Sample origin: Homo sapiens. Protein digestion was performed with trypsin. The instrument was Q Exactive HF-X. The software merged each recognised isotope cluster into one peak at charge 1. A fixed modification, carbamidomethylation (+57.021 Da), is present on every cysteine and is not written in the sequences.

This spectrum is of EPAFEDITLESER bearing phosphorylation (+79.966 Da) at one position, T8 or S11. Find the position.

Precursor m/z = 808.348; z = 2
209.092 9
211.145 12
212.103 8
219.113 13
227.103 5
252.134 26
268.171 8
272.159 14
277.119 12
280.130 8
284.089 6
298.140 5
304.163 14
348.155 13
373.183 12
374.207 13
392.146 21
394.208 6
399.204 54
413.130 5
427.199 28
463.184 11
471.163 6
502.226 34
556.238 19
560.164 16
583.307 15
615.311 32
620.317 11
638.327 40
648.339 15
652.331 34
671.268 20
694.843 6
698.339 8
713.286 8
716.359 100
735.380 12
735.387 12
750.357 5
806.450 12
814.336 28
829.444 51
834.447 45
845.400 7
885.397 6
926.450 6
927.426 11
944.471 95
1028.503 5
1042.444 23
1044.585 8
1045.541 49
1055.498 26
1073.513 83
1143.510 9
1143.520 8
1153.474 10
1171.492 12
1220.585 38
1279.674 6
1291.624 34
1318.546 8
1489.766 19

The modification resides on S11; written in full, EPAFEDITLES[Phospho]ER. y(3)+ at 471.163 and y(5)+ at 713.286 will fit S11 but will not fit T8.

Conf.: very strong
Peak labels: 209.09 b(2)-H2O+, 219.11 internal-AF, 227.10 b(2)+, 277.12 internal-FE, 280.13 b(3)-H2O+, 298.14 b(3)+, 304.16 y(2)+, 348.16 internal-AFE, 373.18 y(3)-H3PO4+, 392.15 internal-FED, 427.20 b(4)-H2O+, 463.18 internal-AFED, 471.16 y(3)+, 502.23 y(4)-H3PO4+, 556.24 b(5)-H2O+, 615.31 y(5)-H3PO4+, 671.27 b(6)-H2O+, 694.84 y(12)-H3PO4++, 713.29 y(5)+, 716.36 y(6)-H3PO4+, 814.34 y(6)+, 829.44 y(7)-H3PO4+, 885.40 b(8)-H2O+, 927.43 y(7)+, 944.47 y(8)-H3PO4+, 1042.44 y(8)+, 1073.51 y(9)-H3PO4+, 1153.47 y(9)-H2O+, 1171.49 y(9)+, 1220.59 y(10)-H3PO4+, 1291.62 y(11)-H3PO4+, 1318.55 y(10)+